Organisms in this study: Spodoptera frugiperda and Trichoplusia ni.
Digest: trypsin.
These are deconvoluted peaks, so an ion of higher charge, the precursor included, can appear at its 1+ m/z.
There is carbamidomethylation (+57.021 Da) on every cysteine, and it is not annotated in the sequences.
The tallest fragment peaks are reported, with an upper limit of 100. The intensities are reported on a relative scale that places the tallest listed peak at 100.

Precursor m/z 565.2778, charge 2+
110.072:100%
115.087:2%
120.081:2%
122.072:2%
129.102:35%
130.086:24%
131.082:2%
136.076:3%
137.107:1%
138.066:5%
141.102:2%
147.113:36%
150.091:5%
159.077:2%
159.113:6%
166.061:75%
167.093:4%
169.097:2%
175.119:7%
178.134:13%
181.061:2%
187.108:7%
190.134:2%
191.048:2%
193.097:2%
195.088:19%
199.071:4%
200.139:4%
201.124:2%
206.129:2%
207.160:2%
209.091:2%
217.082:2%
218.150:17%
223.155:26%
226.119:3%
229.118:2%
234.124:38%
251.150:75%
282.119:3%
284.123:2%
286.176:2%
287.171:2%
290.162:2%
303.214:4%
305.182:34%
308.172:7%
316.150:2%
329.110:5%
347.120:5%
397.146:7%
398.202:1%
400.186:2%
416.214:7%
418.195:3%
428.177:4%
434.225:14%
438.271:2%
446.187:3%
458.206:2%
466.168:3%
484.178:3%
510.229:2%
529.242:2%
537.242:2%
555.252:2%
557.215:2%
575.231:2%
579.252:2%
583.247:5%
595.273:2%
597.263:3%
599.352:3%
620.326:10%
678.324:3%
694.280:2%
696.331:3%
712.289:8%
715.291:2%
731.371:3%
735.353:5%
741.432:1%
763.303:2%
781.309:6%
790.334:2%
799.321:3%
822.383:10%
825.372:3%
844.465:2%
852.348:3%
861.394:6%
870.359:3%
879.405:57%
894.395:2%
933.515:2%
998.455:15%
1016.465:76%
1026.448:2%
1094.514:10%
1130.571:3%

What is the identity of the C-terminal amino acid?
K, that is, lysine.

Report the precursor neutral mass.
With 1.00728 as the proton mass, (m/z − 1.00728) × 2 = 1128.541 Da.

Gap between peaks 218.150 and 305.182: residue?
A gap of 87.032 fits serine (S), residue mass 87.032.

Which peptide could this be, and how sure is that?
IHGSDSVESAK (confidence 99%)

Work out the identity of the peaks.
ion	m/z
imm H	110.072
y1-H2O+	129.102
y1-NH3+	130.086
internal SA-CO	131.082
y1+	147.113
internal SA	159.077
internal SV-CO	159.113
internal HG-CO	167.093
internal SV-H2O	169.097
internal SV	187.108
internal HG	195.088
internal ES-H2O	199.071
y2-H2O+	200.139
y2-NH3+	201.124
internal ES	217.082
y2+	218.150
a2+	223.155
internal VE	229.118
b2+	251.150
internal HGS	282.119
y3-H2O+	287.171
b3-H2O+	290.162
y3+	305.182
b3+	308.172
internal SVE	316.150
internal GSDS	347.120
internal HGSD	397.146
y4-H2O+	416.214
y4+	434.225
b5+	510.229
b6-H2O+	579.252
b6+	597.263
y6+	620.326
b7-H2O+	678.324
b7+	696.331
y7+	735.353
y8+	822.383
b8+	825.372
y9-H2O+	861.394
y9+	879.405
b9-H2O+	894.395
y10-H2O+	998.455
y10+	1016.465

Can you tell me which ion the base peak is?
That peak, m/z 110.072, is imm H: the immonium ion of histidine.

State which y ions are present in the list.
y1, y2, y3, y4, y6, y7, y8, y9 and y10.